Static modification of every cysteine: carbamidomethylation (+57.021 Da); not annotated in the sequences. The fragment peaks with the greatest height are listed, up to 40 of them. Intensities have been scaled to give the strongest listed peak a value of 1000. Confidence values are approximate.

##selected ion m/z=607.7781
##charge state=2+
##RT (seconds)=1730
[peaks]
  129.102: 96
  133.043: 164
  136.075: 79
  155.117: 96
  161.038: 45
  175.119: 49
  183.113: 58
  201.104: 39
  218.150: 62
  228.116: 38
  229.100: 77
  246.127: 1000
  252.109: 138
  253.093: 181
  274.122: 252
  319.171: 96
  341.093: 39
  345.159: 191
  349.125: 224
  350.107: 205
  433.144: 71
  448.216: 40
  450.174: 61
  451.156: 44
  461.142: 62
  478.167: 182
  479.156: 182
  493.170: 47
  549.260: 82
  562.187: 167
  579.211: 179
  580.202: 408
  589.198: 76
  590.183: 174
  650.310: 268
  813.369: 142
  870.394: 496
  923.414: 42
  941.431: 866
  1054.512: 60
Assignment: CLAGYTTESGR
Chance of being right: 99%
Modifications: only the fixed ones | Error: +1.6 ppm | Bonds covered: 9 of 10 | From protein: Coagulation factor XIII B chain (F13B, P05160) | Protein's organism: Homo sapiens | Peptide ends: one end was not made by the enzyme | Residues the ladder does not order: S9-G10
Peaks accounted for: 246.127: a2 | 941.431: y9 | 870.394: y8 | 650.310: y6 | 274.122: b2 | 345.159: b3 | 133.043: a1 | 813.369: y7 | 319.171: y3 | 549.260: y5 | 136.075: immonium Y | 1054.512: y10 | 175.119: y1 | 923.414: y9-H2O | 448.216: y4

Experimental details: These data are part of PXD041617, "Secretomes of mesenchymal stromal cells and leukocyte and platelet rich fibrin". The analysed material came from Homo sapiens. Conditioned media (48 h supplement-free culture or L-PRF), 3 kDa ultrafiltration, BCA assay, 10 µg protein trypsin digested; 0.5 µg peptides on Ultimate 3000 nano-LC with Orbitrap Exploris 480, label-free quantitation. Sample details: material: L-PRF conditioned medium; extract: conditioned medium, 3 kDa ultrafiltration. Protease for the digest: trypsin. Peptide fragmentation: HCD.